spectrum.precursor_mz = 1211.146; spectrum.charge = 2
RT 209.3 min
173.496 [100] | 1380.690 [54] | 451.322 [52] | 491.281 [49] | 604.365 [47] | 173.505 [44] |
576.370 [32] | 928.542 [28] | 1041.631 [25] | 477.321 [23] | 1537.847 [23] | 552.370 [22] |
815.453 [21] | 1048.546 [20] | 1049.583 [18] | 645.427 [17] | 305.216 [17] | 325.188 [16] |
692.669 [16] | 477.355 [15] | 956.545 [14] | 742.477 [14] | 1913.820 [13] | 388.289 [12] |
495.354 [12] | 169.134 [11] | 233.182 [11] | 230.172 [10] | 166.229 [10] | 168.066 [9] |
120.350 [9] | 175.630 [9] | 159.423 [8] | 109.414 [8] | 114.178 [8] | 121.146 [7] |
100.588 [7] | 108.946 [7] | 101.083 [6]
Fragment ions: {"y1": 451.322, "y2": 552.370, "y10": 1380.690, "b2": 491.281, "b3": 604.365, "b6": 928.542, "b7": 1041.631, "a3": 576.370, "int IPN": 325.188, "tag ion": 305.216}
Candidate: [TMTpro]-GEIPNLLPEGSVDEDTK[TMTpro], 90%
Modifications: a TMTpro tag on the N-terminus and a TMTpro tag on K17
Molecular formula: C93[13C]14H175N21[15N]4O37
Calculated mass: 2420.2932 Da
Share of listed intensity explained: 41%
Bond coverage: 6 of 16
Neutral mass: 2420.277 Da

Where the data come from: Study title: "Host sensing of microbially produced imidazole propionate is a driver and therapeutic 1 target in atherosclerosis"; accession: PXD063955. This sample is of Mus musculus origin. Enzyme: trypsin. Data were collected with HCD fragmentation on Orbitrap Fusion.